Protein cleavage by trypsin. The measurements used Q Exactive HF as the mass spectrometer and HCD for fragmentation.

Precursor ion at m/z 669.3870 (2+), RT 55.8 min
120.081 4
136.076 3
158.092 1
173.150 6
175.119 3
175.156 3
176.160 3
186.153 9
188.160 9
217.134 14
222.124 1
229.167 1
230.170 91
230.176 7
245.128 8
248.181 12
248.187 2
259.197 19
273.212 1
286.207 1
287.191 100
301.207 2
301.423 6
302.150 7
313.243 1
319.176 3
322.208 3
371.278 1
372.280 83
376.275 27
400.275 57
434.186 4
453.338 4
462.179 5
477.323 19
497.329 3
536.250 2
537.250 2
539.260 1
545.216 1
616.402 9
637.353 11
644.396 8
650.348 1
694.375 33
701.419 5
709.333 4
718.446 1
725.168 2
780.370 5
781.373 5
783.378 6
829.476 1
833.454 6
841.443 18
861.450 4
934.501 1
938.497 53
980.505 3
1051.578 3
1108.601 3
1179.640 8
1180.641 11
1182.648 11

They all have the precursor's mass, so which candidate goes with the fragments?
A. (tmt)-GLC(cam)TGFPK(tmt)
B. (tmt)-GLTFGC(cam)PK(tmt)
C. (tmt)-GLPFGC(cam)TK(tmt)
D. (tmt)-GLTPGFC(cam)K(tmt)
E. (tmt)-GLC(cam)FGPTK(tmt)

Answer C: (tmt)-GLPFGC(cam)TK(tmt). Count of matched b and y ions: 5 for A, 5 for B, 13 for C, 5 for D and 7 for E.

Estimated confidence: 0.99
Peak assignments: 120.081 -> immonium F; 217.134 -> int. PF-CO; 230.170 -> whole tag; 245.128 -> int. PF; 259.197 -> a1; 287.191 -> b1; 302.150 -> int. PFG; 372.280 -> a2; 376.275 -> y1; 400.275 -> b2; 462.179 -> int. PFGC(cam); 477.323 -> y2; 497.329 -> b3; 616.402 -> a4; 637.353 -> y3; 644.396 -> b4; 694.375 -> y4; 701.419 -> b5; 833.454 -> a6; 841.443 -> y5; 861.450 -> b6; 938.497 -> y6; 1051.578 -> y7